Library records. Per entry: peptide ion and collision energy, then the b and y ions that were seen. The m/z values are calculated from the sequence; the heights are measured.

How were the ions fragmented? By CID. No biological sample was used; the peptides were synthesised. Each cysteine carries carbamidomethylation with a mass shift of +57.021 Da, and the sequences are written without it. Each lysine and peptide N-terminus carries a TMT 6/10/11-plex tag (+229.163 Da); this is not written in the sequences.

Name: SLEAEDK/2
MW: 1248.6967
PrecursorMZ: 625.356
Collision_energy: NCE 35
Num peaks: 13
317.202 15 b1
376.276 100 y1
430.286 15 b2
467.258 1 y6++
491.303 21 y2
559.329 58 b3
620.345 5 y3
630.366 5 b4
691.382 41 y4
759.409 23 b5
820.425 20 y5
874.436 87 b6
933.509 17 y6

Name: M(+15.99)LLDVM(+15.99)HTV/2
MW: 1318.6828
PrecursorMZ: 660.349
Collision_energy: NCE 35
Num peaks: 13
356.193 6 y3
377.206 2 b1
472.250 3 y8++
490.290 1 b2
503.228 3 y4
551.285 22 b7++
602.297 100 y5
603.374 8 b3
717.324 3 y6
718.401 25 b4
817.469 8 b5
964.505 22 b6
1101.563 2 b7

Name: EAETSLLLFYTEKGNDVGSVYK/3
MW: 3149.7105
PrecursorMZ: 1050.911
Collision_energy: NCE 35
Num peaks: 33
359.213 13 b1
376.276 21 y1
430.250 10 b2
539.339 31 y2
559.292 21 b3
638.407 9 y3
660.340 12 b4
725.440 10 y4
747.372 21 b5
762.943 25 y10++
782.461 36 y5
827.464 4 y11++
860.456 39 b6
877.988 10 y12++
881.529 100 y6
973.540 52 b7
996.556 16 y7
1021.067 25 b14++
1078.088 15 b15++
1086.624 45 b8
1089.596 9 y15++
1110.599 9 y8
1167.621 33 y9
1185.136 6 b17++
1233.693 22 b9
1246.196 3 y18++
1396.756 30 b10
1497.804 84 b11
1524.879 9 y10
1626.846 6 b12
1653.921 3 y11
1754.969 6 y12
1918.032 3 y13

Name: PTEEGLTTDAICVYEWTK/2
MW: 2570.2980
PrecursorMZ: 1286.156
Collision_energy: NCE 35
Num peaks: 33
376.276 7 y1
428.271 4 b2
477.323 16 y2
557.313 18 b3
663.403 35 y3
686.356 26 b4
743.377 24 b5
792.445 17 y4
856.461 34 b6
858.429 4 y12++
914.971 2 y13++
943.482 1 y14++
955.509 36 y5
957.509 22 b7
1008.003 2 y15++
1054.577 16 y6
1058.557 8 b8
1072.525 3 y16++
1173.584 100 b9
1214.608 41 y7
1244.621 25 b10
1327.692 10 y8
1357.705 29 b11
1398.729 62 y9
1513.756 14 y10
1517.735 10 b12
1614.803 10 y11
1616.804 20 b13
1715.851 16 y12
1779.867 9 b14
1828.935 3 y13
1885.957 10 y14
1908.910 10 b15